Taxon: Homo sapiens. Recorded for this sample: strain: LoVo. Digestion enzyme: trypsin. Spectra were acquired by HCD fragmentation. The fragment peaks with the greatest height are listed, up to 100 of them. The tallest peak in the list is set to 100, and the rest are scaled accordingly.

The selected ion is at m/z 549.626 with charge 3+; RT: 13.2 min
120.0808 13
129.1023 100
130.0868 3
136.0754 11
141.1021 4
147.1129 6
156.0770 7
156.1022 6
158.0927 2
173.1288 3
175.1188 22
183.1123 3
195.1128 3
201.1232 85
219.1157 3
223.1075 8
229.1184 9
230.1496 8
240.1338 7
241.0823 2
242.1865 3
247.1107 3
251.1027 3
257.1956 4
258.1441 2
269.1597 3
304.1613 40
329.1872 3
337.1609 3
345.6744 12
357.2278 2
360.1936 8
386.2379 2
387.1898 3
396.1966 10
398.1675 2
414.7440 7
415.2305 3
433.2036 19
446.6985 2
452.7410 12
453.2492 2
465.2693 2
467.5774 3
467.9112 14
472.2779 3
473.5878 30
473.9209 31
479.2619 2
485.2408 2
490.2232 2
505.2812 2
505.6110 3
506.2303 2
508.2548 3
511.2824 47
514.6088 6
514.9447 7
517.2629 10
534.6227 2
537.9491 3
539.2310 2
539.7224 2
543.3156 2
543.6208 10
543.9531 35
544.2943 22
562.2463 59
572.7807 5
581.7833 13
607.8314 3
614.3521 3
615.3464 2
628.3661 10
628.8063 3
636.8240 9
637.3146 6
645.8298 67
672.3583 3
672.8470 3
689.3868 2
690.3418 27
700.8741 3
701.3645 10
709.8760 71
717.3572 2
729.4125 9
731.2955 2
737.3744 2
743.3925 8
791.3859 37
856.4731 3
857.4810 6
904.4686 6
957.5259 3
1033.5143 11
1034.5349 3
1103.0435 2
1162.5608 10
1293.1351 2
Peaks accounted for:
158.0927: y1-NH3
175.1188: y1
201.1232: a2
229.1184: b2
230.1496: internal TK
240.1338: internal KE-H2O
242.1865: internal IK
257.1956: internal KK
258.1441: internal KE
304.1613: y2
337.1609: y5-NH3^2+
345.6744: y5^2+
386.2379: internal KKE
387.1898: y6-H2O^2+
396.1966: y6^2+
433.2036: y3
452.7410: y7^2+
472.2779: internal EITK
473.5878: y11^3+
473.9209: y11^3+ M+1
479.2619: b8^2+
508.2548: y8-H2O^2+
511.2824: y12^3+
517.2629: y8^2+
543.3156: b9^2+
543.6208: precursor-H2O^3+
543.9531: precursor-NH3^3+
562.2463: y4
572.7807: y9-H2O^2+
581.7833: y9^2+
607.8314: b10^2+
614.3521: b5
636.8240: y10-H2O^2+
637.3146: y10-NH3^2+
645.8298: y10^2+
672.3583: b11^2+
690.3418: y5
700.8741: y11-H2O^2+
701.3645: y11-NH3^2+
709.8760: y11^2+
743.3925: b6
791.3859: y6
856.4731: b7
904.4686: y7
957.5259: b8
1033.5143: y8
1162.5608: y9
Proposed peptide: DIKKEEITKEEER
Reliability: confident, 99%
Calculated mass: 1645.8523 Da | Intensity explained: 70% | Cleavages seen: 12 of 12 | From protein: RNA-binding protein 26 (RBM26, Q5T8P6) | Location: 104-116 | Precursor neutral mass: 1645.856 Da